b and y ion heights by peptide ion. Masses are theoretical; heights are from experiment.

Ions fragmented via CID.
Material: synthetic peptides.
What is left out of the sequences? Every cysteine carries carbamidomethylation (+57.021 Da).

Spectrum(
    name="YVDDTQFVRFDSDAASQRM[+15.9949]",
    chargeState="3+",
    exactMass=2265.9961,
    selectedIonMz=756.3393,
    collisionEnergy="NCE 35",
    masses=[263.139, 378.166, 450.213, 493.193, 537.245, 562.772, 594.241, 608.282, 636.306, 650.291, 679.319, 693.820, 699.825, 722.299, 737.336, 773.359, 794.346, 830.368, 837.389, 865.886, 869.368, 881.378, 887.912, 909.402, 945.426, 968.436, 973.432, 996.405, 1002.939, 1051.482, 1052.474, 1124.537, 1143.474],
    heights=[40, 10, 30, 20, 160, 30, 20, 130, 10, 210, 70, 90, 90, 20, 30, 110, 90, 130, 70, 150, 30, 70, 100, 40, 100, 50, 30, 20, 999, 100, 100, 30, 20],
    annotation=["b2", "b3", "y3", "b4", "y4", "b9²⁺", "b5", "y5", "b10²⁺", "y11²⁺", "y6", "b11²⁺", "y12²⁺", "b6", "b12²⁺", "y13²⁺", "y7", "b14²⁺", "y14²⁺", "b15²⁺", "b7", "y8", "y15²⁺", "b16²⁺", "y16²⁺", "b8", "b17²⁺", "y9", "y17²⁺", "b18²⁺", "y18²⁺", "b9", "y10"]
)

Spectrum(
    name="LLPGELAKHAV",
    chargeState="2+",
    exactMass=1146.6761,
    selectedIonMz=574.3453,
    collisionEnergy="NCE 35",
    masses=[227.175, 326.182, 411.758, 454.277, 461.261, 480.287, 515.806, 517.803, 525.314, 638.398, 921.515],
    heights=[20, 20, 30, 10, 999, 20, 260, 40, 60, 10, 90],
    annotation=["b2", "y3", "b8²⁺", "y4", "y9²⁺", "b9²⁺", "b10²⁺", "y10²⁺", "y5", "y6", "y9"]
)

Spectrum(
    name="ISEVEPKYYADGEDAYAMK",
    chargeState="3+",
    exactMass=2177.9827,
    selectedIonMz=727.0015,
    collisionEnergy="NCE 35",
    masses=[278.153, 330.166, 349.190, 414.184, 429.234, 442.695, 473.748, 500.208, 512.254, 535.727, 555.279, 558.277, 583.291, 590.798, 648.311, 655.330, 676.822, 698.318, 741.343, 762.837, 783.425, 798.857, 811.364, 827.360, 834.375, 875.885, 884.382, 915.907, 925.419, 946.488, 951.426, 989.941, 999.409, 1016.946, 1033.457, 1070.446, 1109.551, 1180.589, 1233.509, 1295.615, 1396.573],
    heights=[67, 93, 133, 40, 173, 93, 27, 120, 213, 133, 160, 240, 200, 67, 533, 133, 200, 480, 80, 40, 40, 67, 999, 200, 107, 400, 346, 107, 733, 40, 80, 946, 360, 93, 786, 146, 80, 186, 53, 27, 13],
    annotation=["y2", "b3", "y3", "y7²⁺", "b4", "y8²⁺", "b8²⁺", "y9²⁺", "y4", "y10²⁺", "b9²⁺", "b5", "y5", "b10²⁺", "b11²⁺", "b6", "b12²⁺", "y6", "b13²⁺", "y13²⁺", "b7", "b14²⁺", "y14²⁺", "y7", "b15²⁺", "y15²⁺", "y8", "b16²⁺", "y16²⁺", "b8", "b17²⁺", "y17²⁺", "y9", "b18²⁺", "y18²⁺", "y10", "b9", "b10", "y11", "b11", "y12"]
)

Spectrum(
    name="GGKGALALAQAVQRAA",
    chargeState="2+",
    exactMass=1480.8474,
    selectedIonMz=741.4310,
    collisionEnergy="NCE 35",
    masses=[243.145, 300.167, 370.227, 371.204, 445.252, 469.775, 484.288, 499.791, 544.320, 555.325, 556.333, 583.338, 591.851, 615.357, 620.362, 661.389, 668.409, 684.410, 696.907, 712.920, 814.453, 927.537, 938.542, 998.574, 1037.610, 1111.658, 1182.695, 1239.717],
    heights=[10, 10, 20, 40, 100, 20, 170, 10, 20, 240, 80, 40, 20, 40, 40, 30, 999, 140, 60, 140, 410, 320, 20, 270, 100, 120, 30, 140],
    annotation=["b3", "b4", "b9²⁺", "b5", "y4", "b11²⁺", "b6", "y10²⁺", "y5", "b7", "y11²⁺", "b13²⁺", "y12²⁺", "y6", "y13²⁺", "b14²⁺", "b8", "y14²⁺", "b15²⁺", "y15²⁺", "y8", "y9", "b11", "y10", "b12", "y11", "y12", "y13"]
)

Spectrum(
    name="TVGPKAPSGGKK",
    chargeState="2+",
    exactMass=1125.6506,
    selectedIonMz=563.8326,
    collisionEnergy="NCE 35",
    masses=[201.123, 258.145, 386.737, 389.251, 426.732, 435.264, 463.775, 476.283, 483.293, 490.780, 513.309, 554.330, 573.336, 644.373, 651.382, 738.414, 772.468, 795.436, 852.457, 869.520, 926.542, 980.552],
    heights=[60, 20, 30, 20, 60, 140, 999, 20, 60, 70, 100, 410, 130, 130, 10, 40, 50, 30, 100, 70, 220, 270],
    annotation=["b2", "b3", "y8²⁺", "y4", "b10²⁺", "y9²⁺", "y10²⁺", "y5", "b5", "b11²⁺", "y11²⁺", "b6", "y6", "y7", "b7", "b8", "y8", "b9", "b10", "y9", "y10", "b11"]
)

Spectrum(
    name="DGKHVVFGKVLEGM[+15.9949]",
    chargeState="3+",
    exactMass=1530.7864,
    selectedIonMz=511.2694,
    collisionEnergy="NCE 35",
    masses=[166.053, 223.075, 269.143, 318.677, 352.117, 392.211, 420.722, 438.210, 448.731, 465.201, 484.769, 498.265, 534.303, 537.278, 547.799, 564.270, 590.846, 616.329, 636.346, 655.367, 680.376, 683.878, 692.365, 708.887, 749.386, 783.415, 896.455],
    heights=[20, 40, 20, 160, 30, 80, 50, 60, 120, 30, 50, 20, 20, 120, 10, 10, 100, 20, 110, 270, 10, 140, 999, 20, 100, 20, 240],
    annotation=["y1", "y2", "b5²⁺", "b6²⁺", "y3", "b7²⁺", "b8²⁺", "b4", "y8²⁺", "y4", "b9²⁺", "y9²⁺", "b10²⁺", "b5", "y10²⁺", "y5", "b11²⁺", "y11²⁺", "b6", "b12²⁺", "y12²⁺", "b13²⁺", "y6", "y13²⁺", "y7", "b7", "y8"]
)

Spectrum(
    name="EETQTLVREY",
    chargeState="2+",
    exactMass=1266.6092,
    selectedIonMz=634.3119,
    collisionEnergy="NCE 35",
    masses=[182.081, 259.092, 311.124, 360.140, 454.745, 467.225, 479.254, 488.199, 505.269, 543.775, 566.293, 589.246, 679.377, 702.330, 780.425, 801.399, 908.484, 957.500, 1009.531, 1086.543],
    heights=[20, 30, 40, 10, 10, 999, 40, 40, 70, 300, 509, 40, 250, 80, 250, 170, 60, 170, 110, 70],
    annotation=["y1", "b2", "y2", "b3", "y7²⁺", "y3", "b8²⁺", "b4", "y8²⁺", "b9²⁺", "y4", "b5", "y5", "b6", "y6", "b7", "y7", "b8", "y8", "b9"]
)